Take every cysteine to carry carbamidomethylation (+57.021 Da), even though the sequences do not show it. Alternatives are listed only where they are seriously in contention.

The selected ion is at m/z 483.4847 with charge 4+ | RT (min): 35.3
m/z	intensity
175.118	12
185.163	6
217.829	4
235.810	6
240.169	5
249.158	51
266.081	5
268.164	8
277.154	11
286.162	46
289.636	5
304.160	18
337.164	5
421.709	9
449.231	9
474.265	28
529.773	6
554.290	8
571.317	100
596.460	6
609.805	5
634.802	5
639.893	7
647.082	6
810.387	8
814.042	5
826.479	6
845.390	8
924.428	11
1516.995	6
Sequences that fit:
1. YIADKHNMLGGCPK[Acetyl]ER, probability 40%
Peak labels: 175.12 (y1+), 304.16 (y2+), 474.27 (y3+), 571.32 (y4+), 286.16 (y4++), 845.39 (y7+), 277.15 (b2+), 421.71 (b7++), 554.29 (y4-NH3+), 249.16 (a2+), 240.17 (int. PK[Acetyl]-CO), 268.16 (int. PK[Acetyl])

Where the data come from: Species of origin: Mus musculus. Conditions of this sample: material: neutrophils; treatment: fMLP; bait GST-Rac1-G15A; extract: GST-Rac1-G15A pull-down, high-pH reversed-phase fractions. Digestion of the proteins employed trypsin. MS2 spectra: HCD, acquired on Orbitrap Fusion Lumos.